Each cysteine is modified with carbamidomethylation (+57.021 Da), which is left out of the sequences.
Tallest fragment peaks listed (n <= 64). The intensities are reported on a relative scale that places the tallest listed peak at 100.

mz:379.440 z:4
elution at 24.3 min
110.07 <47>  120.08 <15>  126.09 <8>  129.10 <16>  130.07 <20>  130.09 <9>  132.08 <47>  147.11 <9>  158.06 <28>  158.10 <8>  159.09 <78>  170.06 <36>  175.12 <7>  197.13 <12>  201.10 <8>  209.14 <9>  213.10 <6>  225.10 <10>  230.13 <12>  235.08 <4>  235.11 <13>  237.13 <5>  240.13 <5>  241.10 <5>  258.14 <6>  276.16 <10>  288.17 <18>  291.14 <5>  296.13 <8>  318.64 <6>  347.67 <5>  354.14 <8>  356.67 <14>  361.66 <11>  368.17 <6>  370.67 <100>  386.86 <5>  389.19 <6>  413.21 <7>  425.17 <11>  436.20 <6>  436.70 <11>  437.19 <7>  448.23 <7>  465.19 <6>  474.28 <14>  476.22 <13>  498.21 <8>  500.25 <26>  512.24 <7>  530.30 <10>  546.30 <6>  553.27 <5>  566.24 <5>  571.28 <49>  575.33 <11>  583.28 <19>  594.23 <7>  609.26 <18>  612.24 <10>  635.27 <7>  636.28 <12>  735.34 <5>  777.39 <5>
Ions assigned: immonium H = 110.07, y5(2+) = 288.17, y1-H2O = 129.10, y4 = 474.28, b4-H2O = 476.22, y5 = 575.33, y1 = 147.11, y1-NH3 = 130.09, y7(2+) = 389.19, y7 = 777.39, y10(3+) = 386.86
Possible sequences: {"ELNHMLSDTGNRK": "90%"}
Modifications: none; Calculated mass: 1513.7307 Da; Explained intensity: 17%; Cleavages seen: 5 of 12; Protein: Protein S100-A16 (S100A16, Q96FQ6); Species: Homo sapiens; Measured neutral mass: 1513.731 Da; Residues whose order the peaks leave open: E1-N3, H4-L6, S7-D8, G10-R12

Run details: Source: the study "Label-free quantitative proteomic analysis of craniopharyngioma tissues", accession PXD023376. Organism of origin: Homo sapiens. Label-free proteomic comparison of the two craniopharyngioma subtypes, adamantinomatous (ACP) and papillary (PCP), using frozen tumor tissue. Six ACP and six PCP tumors were each analysed by single-run LC-MS/MS to find subtype-associated protein changes. Experimental condition: material: tumor tissue; clinical group: adamantinomatous craniopharyngioma. The digestion used trypsin. Fragmentation by HCD; spectra measured on Q Exactive Plus.